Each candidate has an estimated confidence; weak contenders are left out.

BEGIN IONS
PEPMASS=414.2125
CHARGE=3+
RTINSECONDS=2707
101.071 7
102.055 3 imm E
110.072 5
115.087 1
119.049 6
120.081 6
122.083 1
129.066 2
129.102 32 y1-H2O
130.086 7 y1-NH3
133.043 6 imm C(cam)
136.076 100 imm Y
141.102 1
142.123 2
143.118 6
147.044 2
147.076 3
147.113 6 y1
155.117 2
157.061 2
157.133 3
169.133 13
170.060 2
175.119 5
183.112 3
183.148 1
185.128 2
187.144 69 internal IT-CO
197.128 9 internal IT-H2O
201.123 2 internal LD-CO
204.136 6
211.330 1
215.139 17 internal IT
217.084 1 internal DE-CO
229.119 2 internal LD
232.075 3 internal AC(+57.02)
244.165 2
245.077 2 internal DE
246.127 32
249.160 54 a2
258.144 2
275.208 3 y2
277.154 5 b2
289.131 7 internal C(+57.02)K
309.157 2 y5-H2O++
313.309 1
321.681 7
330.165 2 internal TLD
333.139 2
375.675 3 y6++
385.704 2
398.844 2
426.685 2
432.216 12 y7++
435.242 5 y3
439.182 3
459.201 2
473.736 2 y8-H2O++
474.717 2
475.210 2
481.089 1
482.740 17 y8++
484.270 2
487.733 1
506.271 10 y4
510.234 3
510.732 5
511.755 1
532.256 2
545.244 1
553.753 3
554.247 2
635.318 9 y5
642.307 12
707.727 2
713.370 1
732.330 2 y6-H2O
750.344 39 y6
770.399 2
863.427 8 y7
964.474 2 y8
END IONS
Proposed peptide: YITLDEAC(+57.02)KK
Estimated confidence: 99%
Modifications: carbamidomethylation on C8
Formula: C54H89N13O18S
Monoisotopic mass: 1239.6169 Da
Precursor mass error: -1.0 ppm
Intensity explained: 71%
Neutral mass: 1239.616 Da

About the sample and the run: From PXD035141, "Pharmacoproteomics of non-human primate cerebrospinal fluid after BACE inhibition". Sample from Macaca mulatta. Cleavage enzyme: trypsin. Spectra from Q Exactive, fragmentation method HCD.